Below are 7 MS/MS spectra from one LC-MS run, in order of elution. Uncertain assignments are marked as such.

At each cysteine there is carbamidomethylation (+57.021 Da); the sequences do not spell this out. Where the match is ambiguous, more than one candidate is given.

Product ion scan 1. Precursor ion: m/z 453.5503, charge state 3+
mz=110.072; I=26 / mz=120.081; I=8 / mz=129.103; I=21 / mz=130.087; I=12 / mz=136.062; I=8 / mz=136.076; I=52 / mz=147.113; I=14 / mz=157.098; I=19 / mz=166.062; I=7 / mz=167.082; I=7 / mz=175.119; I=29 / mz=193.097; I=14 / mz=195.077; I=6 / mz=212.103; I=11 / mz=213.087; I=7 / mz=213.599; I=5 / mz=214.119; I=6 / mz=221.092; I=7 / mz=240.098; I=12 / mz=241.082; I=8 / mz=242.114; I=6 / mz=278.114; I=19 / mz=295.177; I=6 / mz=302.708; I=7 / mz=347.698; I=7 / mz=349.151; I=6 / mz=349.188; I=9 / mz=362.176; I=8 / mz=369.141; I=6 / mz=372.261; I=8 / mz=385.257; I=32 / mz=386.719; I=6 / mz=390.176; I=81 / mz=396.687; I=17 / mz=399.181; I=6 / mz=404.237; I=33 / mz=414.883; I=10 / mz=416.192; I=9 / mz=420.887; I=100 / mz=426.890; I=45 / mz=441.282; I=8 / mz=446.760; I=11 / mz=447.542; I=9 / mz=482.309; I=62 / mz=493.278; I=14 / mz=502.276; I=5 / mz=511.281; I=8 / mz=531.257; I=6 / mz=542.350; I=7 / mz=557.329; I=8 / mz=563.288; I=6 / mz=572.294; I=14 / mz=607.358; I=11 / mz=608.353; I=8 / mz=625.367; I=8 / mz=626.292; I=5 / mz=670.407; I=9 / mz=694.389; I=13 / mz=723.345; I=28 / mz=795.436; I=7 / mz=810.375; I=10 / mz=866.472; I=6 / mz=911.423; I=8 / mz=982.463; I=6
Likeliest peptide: VGGYATSPSS[Phospho]PKK - 0.95 / VGGYATSPS[Phospho]SPKK - 0.05
Localization is not certain.
Peak assignments, assuming the first: {"147.113": "y1", "372.261": "y3", "626.292": "y5", "723.345": "y6", "362.176": "y6++", "810.375": "y7", "911.423": "y8", "982.463": "y9", "157.098": "b2", "214.119": "b3", "130.087": "y1-NH3", "441.282": "y4-H3PO4", "625.367": "y6-H3PO4", "396.687": "y7-H2O++", "531.257": "b6-H2O", "129.103": "a2", "420.887": "precursor-H3PO4+++", "447.542": "precursor-H2O+++", "278.114": "int GGY", "349.151": "int GGYA", "136.076": "Y immonium"}

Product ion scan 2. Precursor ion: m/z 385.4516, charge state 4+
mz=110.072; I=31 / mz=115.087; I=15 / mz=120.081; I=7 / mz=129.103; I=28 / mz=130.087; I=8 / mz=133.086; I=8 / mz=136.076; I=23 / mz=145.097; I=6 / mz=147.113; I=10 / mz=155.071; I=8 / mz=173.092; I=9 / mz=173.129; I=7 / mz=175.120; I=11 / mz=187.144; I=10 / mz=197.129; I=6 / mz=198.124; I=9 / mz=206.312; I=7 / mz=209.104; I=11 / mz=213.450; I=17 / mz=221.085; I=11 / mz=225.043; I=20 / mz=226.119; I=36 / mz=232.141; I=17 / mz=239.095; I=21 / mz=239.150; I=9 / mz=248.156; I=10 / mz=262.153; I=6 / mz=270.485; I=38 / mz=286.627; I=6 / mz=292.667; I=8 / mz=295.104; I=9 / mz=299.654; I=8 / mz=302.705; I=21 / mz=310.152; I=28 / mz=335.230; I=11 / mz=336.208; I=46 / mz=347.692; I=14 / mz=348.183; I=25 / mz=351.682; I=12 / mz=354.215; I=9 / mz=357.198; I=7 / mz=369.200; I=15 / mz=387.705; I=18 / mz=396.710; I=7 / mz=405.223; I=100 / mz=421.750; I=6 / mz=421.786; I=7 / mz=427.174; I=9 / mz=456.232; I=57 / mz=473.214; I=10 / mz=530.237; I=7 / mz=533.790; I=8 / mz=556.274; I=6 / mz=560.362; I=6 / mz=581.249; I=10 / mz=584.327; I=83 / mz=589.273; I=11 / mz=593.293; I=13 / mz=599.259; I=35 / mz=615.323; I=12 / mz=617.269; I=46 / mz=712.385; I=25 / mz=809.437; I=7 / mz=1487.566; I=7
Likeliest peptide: TAHYGSLPQKSHGR - 0.99
Peak assignments: {"175.120": "y1", "232.141": "y2", "369.200": "y3", "456.232": "y4", "584.327": "y5", "292.667": "y5++", "712.385": "y6", "809.437": "y7", "405.223": "y7++", "270.485": "y7+++", "533.790": "y10++", "615.323": "y11++", "173.092": "b2", "310.152": "b3", "473.214": "b4", "530.237": "b5", "617.269": "b6", "347.692": "y6-H2O++", "348.183": "y6-NH3++", "396.710": "y7-NH3++", "599.259": "b6-H2O", "145.097": "a2", "589.273": "a6", "198.124": "int PQ-CO", "209.104": "int AH", "226.119": "int PQ", "354.215": "int PQK", "110.072": "H immonium", "136.076": "Y immonium"}

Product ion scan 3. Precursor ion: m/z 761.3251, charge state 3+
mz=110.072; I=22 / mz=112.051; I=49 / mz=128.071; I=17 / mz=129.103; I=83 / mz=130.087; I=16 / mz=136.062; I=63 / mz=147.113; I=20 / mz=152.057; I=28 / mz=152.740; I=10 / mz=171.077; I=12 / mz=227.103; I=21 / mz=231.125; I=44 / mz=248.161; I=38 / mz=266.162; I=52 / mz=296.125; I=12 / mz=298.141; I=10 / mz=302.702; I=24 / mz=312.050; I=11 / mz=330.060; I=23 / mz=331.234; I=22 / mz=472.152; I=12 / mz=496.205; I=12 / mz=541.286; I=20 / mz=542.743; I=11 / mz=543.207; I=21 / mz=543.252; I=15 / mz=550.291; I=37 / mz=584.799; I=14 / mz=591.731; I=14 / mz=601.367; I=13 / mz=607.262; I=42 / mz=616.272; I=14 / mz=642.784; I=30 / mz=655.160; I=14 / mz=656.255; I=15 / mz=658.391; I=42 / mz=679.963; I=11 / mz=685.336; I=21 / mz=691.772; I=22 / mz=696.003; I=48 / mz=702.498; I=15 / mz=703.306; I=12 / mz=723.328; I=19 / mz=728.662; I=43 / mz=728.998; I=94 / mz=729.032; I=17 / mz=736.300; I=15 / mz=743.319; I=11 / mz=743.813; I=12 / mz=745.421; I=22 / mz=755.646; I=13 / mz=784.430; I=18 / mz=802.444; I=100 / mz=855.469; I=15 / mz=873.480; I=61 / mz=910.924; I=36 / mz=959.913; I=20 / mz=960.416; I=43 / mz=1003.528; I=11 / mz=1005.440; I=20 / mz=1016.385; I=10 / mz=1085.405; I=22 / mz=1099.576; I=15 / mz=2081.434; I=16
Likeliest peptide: KHPGGGES[Phospho]DAS[Phospho]PEAGSGGGGVALK - 0.90
Peak assignments: {"147.113": "y1", "331.234": "y3", "601.367": "y7", "658.391": "y8", "745.421": "y9", "802.444": "y10", "873.480": "y11", "1099.576": "y13", "550.291": "y13++", "266.162": "b2", "1016.385": "b10", "129.103": "y1-H2O", "130.087": "y1-NH3", "784.430": "y10-H2O", "855.469": "y11-H2O", "541.286": "y13-H2O++", "584.799": "y14-H3PO4++", "959.913": "y22-H3PO4++", "1085.405": "b11-H3PO4", "543.207": "b11-H3PO4++", "591.731": "b12-H3PO4++", "656.255": "b13-H3PO4++", "691.772": "b14-H3PO4++", "728.662": "precursor-H3PO4+++", "755.646": "precursor-NH3+++", "227.103": "int PE", "298.141": "int PEA", "110.072": "H immonium", "728.998": "precursor-H3PO4+++ isotope", "960.416": "y22-H3PO4++ isotope"}

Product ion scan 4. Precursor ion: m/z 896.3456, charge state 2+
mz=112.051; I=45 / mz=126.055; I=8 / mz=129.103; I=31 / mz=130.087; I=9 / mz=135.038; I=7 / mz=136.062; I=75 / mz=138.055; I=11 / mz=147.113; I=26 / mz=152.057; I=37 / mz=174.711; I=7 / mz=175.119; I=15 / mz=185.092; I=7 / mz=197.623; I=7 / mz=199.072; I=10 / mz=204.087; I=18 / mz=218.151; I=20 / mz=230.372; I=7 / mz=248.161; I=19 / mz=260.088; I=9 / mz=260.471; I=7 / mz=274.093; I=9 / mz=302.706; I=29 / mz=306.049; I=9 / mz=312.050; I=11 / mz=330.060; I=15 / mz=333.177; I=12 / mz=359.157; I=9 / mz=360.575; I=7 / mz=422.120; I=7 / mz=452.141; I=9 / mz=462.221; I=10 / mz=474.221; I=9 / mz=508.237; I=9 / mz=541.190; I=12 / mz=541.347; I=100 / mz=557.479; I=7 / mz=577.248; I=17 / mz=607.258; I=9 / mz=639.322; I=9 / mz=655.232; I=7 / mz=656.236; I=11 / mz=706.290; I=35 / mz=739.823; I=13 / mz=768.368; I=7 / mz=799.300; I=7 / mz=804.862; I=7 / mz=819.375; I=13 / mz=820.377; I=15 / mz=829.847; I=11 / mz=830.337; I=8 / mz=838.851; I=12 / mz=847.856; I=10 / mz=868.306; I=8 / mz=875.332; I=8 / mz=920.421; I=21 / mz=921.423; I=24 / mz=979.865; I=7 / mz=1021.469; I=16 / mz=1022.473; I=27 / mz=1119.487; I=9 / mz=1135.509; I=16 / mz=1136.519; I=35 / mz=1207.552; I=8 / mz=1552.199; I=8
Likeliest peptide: ESSDS[Phospho]ANTTIEDEDAK - 0.55 / ES[Phospho]SDSANTTIEDEDAK - 0.20 / ESS[Phospho]DSANTTIEDEDAK - 0.20
Localization is not certain.
Peak assignments, assuming the first: {"147.113": "y1", "218.151": "y2", "333.177": "y3", "462.221": "y4", "577.248": "y5", "706.290": "y6", "819.375": "y7", "920.421": "y8", "1021.469": "y9", "1135.509": "y10", "129.103": "y1-H2O", "130.087": "y1-NH3", "199.072": "b2-H2O", "875.332": "b9-H3PO4", "921.423": "y8 isotope"}

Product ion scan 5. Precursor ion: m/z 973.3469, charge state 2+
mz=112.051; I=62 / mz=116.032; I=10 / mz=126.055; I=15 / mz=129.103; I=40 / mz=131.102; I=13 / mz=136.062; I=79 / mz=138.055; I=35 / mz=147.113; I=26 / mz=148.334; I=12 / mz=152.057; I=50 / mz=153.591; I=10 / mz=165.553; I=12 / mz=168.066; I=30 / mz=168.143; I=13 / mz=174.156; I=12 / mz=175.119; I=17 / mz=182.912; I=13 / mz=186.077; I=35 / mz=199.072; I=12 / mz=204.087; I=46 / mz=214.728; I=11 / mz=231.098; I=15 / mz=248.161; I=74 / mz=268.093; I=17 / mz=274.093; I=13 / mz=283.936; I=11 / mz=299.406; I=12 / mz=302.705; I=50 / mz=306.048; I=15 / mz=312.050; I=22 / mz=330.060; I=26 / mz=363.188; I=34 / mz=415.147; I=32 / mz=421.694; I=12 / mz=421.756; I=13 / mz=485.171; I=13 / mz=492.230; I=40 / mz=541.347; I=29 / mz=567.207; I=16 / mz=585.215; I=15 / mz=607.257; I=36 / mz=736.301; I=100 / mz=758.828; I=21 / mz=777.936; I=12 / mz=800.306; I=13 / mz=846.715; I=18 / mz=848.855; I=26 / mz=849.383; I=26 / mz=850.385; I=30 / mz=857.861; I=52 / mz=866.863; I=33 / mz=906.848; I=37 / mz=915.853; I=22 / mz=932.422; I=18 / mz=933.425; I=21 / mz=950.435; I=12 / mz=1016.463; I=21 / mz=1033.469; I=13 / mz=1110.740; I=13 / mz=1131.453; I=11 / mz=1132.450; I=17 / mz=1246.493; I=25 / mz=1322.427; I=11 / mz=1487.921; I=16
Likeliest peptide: ESSES[Phospho]TNT[Phospho]TIEDEDTK - 0.40 / ESS[Phospho]ESTNT[Phospho]TIEDEDTK - 0.15 / ES[Phospho]SESTNT[Phospho]TIEDEDTK - 0.15 / ESSES[Phospho]TNTT[Phospho]IEDEDTK - 0.10 / another sequence or form - 0.20
Localization is not certain.
Peak assignments, assuming the first: {"147.113": "y1", "248.161": "y2", "363.188": "y3", "492.230": "y4", "607.257": "y5", "736.301": "y6", "849.383": "y7", "950.435": "y8", "1131.453": "y9", "129.103": "y1-H2O", "932.422": "y8-H2O", "1033.469": "y9-H3PO4", "199.072": "b2-H2O", "415.147": "b4-H2O", "933.425": "y8-H2O isotope"}

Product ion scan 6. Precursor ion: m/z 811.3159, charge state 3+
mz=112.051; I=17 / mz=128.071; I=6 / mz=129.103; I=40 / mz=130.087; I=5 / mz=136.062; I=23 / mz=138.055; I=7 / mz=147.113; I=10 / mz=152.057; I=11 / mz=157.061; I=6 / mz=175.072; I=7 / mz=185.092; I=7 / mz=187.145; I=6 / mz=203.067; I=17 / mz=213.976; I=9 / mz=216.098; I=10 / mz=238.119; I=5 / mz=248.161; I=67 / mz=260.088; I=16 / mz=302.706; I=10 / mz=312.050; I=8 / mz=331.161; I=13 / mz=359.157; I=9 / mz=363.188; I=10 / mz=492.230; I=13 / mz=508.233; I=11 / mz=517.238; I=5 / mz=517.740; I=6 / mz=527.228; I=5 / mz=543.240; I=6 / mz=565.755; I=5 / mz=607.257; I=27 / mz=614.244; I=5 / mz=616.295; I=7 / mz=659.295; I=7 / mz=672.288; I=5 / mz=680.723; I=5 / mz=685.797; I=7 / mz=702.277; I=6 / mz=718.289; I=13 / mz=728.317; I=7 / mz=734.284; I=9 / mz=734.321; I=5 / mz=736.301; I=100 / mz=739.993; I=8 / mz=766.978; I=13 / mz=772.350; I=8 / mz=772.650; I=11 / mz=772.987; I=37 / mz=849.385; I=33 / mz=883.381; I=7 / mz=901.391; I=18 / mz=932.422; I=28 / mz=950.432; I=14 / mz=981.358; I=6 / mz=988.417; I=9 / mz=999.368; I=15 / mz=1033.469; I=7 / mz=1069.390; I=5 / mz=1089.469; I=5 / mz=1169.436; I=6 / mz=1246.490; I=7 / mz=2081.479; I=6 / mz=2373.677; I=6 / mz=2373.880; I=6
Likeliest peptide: SDGVKES[Phospho]SESTNT[Phospho]TIEDEDTK - 0.60 / SDGVKESS[Phospho]ESTNT[Phospho]TIEDEDTK - 0.20 / SDGVKES[Phospho]SESTNTT[Phospho]IEDEDTK - 0.10
Localization is not certain.
Peak assignments, assuming the first: {"147.113": "y1", "248.161": "y2", "363.188": "y3", "492.230": "y4", "607.257": "y5", "736.301": "y6", "849.385": "y7", "950.432": "y8", "203.067": "b2", "260.088": "b3", "359.157": "b4", "616.295": "b6", "999.368": "b9", "129.103": "y1-H2O", "130.087": "y1-NH3", "718.289": "y6-H2O", "932.422": "y8-H2O", "1033.469": "y9-H3PO4", "517.238": "y9-H3PO4++", "614.244": "y10-H2O++", "772.350": "b8-H3PO4", "901.391": "b9-H3PO4", "981.358": "b9-H2O", "988.417": "b10-H3PO4", "1089.469": "b11-H3PO4", "1169.436": "b11-H2O", "175.072": "a2", "331.161": "a4", "216.098": "int TN", "517.740": "y9-H3PO4++ isotope"}

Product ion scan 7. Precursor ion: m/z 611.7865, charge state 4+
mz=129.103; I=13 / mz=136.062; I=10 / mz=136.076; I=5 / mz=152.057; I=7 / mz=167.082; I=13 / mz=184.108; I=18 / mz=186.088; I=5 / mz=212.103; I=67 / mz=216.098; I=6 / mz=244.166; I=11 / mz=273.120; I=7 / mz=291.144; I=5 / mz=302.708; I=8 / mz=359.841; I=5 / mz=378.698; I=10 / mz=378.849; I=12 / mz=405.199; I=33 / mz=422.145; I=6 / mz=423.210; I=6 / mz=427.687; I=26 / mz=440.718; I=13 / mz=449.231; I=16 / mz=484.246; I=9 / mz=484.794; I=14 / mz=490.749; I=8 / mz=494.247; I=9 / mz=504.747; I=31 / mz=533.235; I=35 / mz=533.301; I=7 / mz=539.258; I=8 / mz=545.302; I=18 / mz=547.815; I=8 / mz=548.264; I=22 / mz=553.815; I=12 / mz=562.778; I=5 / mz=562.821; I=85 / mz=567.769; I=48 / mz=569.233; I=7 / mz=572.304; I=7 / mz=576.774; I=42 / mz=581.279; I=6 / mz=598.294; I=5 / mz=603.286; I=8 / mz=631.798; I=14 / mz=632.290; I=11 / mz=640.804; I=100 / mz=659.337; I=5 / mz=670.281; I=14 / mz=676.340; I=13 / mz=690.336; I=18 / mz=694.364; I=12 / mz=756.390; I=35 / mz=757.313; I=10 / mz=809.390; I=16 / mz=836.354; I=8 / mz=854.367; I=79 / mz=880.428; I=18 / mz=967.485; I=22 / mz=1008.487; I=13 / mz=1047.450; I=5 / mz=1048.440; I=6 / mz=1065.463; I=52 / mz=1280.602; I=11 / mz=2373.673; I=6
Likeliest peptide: REHASIDAQSGAGVPNPSTSAS[Phospho]PK - 0.90 / REHASIDAQSGAGVPNPSTS[Phospho]ASPK - 0.05
Localization is not certain.
Peak assignments, assuming the first: {"244.166": "y2", "569.233": "y5", "670.281": "y6", "757.313": "y7", "854.367": "y8", "427.687": "y8++", "1065.463": "y10", "533.235": "y10++", "423.210": "b3", "494.247": "b4", "581.279": "b5", "291.144": "b5++", "694.364": "b6", "809.390": "b7", "405.199": "b7++", "880.428": "b8", "440.718": "b8++", "1008.487": "b9", "504.747": "b9++", "548.264": "b10++", "576.774": "b11++", "1280.602": "b13", "640.804": "b13++", "690.336": "b14++", "129.103": "y1-H2O", "572.304": "y6-H3PO4", "659.337": "y7-H3PO4", "756.390": "y8-H3PO4", "836.354": "y8-H2O", "378.698": "y8-H3PO4++", "967.485": "y10-H3PO4", "1047.450": "y10-H2O", "1048.440": "y10-NH3", "484.246": "y10-H3PO4++", "539.258": "b10-H2O++", "567.769": "b11-H2O++", "603.286": "b12-H2O++", "631.798": "b13-H2O++", "632.290": "b13-NH3++", "184.108": "int PN-CO", "186.088": "int GAG", "212.103": "int PN", "216.098": "int QS", "273.120": "int QSG"}

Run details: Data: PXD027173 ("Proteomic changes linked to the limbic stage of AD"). Biological source: Homo sapiens. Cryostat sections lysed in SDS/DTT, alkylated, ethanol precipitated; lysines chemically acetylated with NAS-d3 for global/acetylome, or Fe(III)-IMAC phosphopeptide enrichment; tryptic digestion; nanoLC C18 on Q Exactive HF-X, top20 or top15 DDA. Proteolysis: trypsin. For these spectra the fragmentation method was HCD.